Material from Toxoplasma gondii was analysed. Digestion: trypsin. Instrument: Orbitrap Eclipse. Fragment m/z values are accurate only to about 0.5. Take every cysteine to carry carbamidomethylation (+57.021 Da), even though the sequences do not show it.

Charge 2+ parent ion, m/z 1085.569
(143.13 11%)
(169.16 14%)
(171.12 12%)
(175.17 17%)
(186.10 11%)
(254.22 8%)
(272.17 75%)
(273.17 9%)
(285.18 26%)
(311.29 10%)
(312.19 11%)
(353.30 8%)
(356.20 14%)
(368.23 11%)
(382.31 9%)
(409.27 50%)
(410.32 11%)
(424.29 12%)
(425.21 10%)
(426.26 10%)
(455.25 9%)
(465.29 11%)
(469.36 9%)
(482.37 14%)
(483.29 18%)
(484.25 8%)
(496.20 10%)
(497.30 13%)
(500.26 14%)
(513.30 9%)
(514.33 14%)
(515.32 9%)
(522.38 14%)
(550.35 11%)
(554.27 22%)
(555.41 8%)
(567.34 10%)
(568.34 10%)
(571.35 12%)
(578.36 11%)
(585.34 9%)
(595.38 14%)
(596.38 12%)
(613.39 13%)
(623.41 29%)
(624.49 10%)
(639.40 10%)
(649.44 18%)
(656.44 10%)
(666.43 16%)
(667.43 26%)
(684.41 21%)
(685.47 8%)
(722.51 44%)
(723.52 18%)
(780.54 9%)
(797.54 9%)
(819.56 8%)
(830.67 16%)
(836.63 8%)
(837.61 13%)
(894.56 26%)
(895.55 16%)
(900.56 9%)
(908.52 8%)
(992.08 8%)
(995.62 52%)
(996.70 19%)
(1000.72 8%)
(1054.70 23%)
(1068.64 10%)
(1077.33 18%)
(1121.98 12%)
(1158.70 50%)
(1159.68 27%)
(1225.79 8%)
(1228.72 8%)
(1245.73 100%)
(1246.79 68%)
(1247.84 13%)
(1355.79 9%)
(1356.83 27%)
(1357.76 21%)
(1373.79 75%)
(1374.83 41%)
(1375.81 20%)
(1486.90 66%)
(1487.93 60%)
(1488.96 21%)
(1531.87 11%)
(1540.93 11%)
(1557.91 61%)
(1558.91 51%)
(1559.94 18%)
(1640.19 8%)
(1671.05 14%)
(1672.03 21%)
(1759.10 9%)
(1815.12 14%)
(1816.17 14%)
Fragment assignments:
m/z 1245.73: y11
m/z 1373.79: y12
m/z 272.17: y2
m/z 1246.79: y11 13C
m/z 1486.90: y13
m/z 1557.91: y14
m/z 1487.93: y13 13C
m/z 995.62: y9
m/z 1558.91: y14 13C
m/z 1158.70: y10
m/z 409.27: y3
m/z 722.51: y6
m/z 1374.83: y12 13C
m/z 623.41: y5
m/z 1159.68: y10 13C
m/z 285.18: b3
m/z 667.43: b8-NH3
m/z 894.56: y8
m/z 684.41: b8
m/z 996.70: y9 13C
m/z 483.29: b6-NH3
m/z 723.52: y6 13C
m/z 175.17: y1
m/z 895.55: y8 13C
m/z 666.43: b8-H2O
m/z 482.37: b6-H2O
m/z 595.38: b7-H2O
m/z 522.38: y4
m/z 1816.17: y17 13C
m/z 356.20: b4
m/z 500.26: b6
m/z 1815.12: y17
m/z 1671.05: y15
m/z 613.39: b7
m/z 837.61: y7
m/z 171.12: b2
m/z 143.13: a2
m/z 410.32: y3 13C
m/z 624.49: y5 13C
m/z 656.44: a8
m/z 585.34: a7
m/z 1355.79: y12-H2O
m/z 797.54: b9
m/z 780.54: b9-NH3
m/z 819.56: y7-H2O
m/z 685.47: b8 13C
m/z 254.22: y2-H2O
m/z 1000.72: y19^2+
m/z 484.25: b6-NH3 13C
Call: GINAGSLALQSYTGDVTLHPR, 0.99
Mods: none
Explained intensity: 68%
Protein: Phospholipase, patatin family protein (TGME49_212130, S8EWW8)
Neutral mass: 2169.123 Da
Residues the ladder does not order: G1-I2, G5-S6